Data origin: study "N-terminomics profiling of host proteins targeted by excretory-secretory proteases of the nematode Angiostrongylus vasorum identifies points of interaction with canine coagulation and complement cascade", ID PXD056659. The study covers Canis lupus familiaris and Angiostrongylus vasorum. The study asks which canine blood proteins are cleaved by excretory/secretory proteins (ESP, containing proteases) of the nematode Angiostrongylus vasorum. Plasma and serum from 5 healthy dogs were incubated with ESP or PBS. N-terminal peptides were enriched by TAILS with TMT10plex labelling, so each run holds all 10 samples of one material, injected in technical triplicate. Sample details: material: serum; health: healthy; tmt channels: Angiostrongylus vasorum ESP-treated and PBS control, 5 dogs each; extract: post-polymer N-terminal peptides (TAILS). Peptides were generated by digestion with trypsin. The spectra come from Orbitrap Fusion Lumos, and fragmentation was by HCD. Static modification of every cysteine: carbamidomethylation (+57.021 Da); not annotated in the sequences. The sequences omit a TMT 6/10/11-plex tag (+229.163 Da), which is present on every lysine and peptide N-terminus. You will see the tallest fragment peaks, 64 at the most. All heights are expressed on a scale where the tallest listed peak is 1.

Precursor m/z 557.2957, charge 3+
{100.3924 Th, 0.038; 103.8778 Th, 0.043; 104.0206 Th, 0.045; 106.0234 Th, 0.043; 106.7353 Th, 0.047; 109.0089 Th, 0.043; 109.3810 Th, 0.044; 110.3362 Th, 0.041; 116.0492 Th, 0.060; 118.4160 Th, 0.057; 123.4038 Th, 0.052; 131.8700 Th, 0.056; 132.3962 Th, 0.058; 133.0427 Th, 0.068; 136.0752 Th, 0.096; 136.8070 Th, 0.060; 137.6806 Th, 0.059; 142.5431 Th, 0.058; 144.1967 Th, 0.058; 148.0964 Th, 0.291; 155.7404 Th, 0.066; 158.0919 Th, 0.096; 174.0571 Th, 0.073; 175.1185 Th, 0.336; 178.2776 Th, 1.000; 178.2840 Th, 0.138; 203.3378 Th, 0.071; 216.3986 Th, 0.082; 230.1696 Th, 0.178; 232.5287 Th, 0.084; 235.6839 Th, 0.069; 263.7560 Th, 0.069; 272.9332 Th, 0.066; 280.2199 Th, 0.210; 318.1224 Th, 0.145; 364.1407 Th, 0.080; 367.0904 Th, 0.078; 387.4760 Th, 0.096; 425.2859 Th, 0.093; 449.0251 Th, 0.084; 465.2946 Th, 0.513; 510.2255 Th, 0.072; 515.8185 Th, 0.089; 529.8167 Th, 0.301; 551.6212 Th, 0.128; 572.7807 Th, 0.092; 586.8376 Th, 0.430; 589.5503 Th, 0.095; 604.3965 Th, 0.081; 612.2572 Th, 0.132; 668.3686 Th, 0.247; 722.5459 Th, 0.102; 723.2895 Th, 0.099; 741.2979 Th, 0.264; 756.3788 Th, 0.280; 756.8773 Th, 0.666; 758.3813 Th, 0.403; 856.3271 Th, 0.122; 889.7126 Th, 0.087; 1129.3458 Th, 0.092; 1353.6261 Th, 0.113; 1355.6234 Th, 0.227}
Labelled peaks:
y1	175.1185
y4	612.2572
y5	741.2979
y6	856.3271
b4²⁺	465.2946
b5²⁺	529.8167
b6²⁺	586.8376
b7²⁺	668.3686
y1-NH3	158.0919
y2-NH3	318.1224
y5-H2O	723.2895
precursor-NH3³⁺	551.6212
imm C(cam)	133.0427
imm Y	136.0752
intact tag	230.1696
Likeliest peptide: KNLDENYCR
Est. probability: 99%
PTMs: only the fixed ones
Chemical formula: C65[13C]8H118N18[15N]2O22S
Matched intensity: 35%
Backbone bonds with an ion: 6 of 8
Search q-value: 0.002
Neutral mass: 1668.865 Da
Peptide ends: one end was not made by the enzyme
Order not fixed by the main ion series: K1-L3